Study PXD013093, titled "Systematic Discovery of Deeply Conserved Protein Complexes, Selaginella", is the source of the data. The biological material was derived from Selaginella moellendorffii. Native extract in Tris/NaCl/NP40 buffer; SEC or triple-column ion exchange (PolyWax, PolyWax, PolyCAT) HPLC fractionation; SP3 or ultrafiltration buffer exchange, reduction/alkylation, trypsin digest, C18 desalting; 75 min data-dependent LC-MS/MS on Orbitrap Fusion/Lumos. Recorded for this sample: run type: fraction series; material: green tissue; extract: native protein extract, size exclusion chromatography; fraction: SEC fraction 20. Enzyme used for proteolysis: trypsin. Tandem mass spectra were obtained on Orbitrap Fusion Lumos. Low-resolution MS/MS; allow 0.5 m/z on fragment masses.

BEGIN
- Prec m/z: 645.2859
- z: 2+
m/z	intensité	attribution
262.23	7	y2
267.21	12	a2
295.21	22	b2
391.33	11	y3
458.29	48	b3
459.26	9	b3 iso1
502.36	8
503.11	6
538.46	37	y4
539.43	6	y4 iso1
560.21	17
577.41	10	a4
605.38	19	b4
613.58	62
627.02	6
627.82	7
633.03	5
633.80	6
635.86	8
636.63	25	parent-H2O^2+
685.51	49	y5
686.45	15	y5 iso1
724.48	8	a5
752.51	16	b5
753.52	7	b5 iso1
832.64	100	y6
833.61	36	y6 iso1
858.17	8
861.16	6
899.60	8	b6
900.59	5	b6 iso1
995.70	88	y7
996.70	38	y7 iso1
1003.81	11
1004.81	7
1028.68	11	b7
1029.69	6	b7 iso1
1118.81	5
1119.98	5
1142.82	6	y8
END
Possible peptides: {"M(+15.99)FYFFFESR": "99%"}
Mods: oxidation on M1; Neutral mass: 1288.557 Da; Stretches of unproven order: S8-R9